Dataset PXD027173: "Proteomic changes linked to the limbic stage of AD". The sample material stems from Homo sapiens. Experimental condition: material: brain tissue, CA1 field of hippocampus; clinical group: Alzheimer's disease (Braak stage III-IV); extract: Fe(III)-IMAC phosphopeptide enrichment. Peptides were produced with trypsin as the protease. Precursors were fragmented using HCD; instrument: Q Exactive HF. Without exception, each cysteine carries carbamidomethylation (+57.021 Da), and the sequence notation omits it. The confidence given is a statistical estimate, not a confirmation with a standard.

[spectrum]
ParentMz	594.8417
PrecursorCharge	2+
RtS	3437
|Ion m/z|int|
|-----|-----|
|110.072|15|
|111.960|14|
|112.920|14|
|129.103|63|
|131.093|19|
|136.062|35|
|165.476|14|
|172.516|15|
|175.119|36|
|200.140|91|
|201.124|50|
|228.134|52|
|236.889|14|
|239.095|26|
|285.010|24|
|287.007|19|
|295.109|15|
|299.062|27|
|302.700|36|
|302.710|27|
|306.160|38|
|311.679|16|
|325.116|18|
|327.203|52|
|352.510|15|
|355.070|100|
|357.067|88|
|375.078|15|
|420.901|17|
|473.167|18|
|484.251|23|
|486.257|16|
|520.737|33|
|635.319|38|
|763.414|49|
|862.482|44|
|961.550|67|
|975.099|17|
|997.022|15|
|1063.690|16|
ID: NIVVKTVEMR - high, 99%
Chemical formula: C51H93N15O15S
Explained intensity: 36%
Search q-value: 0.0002
Organism: Homo sapiens
Precursor neutral mass: 1187.669 Da
Order not shown by the fragments: N1-I2, T6-E8
Fragment matches: a2 = 200.140, y8 = 961.550, b3 = 327.203, b2 = 228.134, y6 = 763.414, y7 = 862.482, y5 = 635.319, y2 = 306.160, y1 = 175.119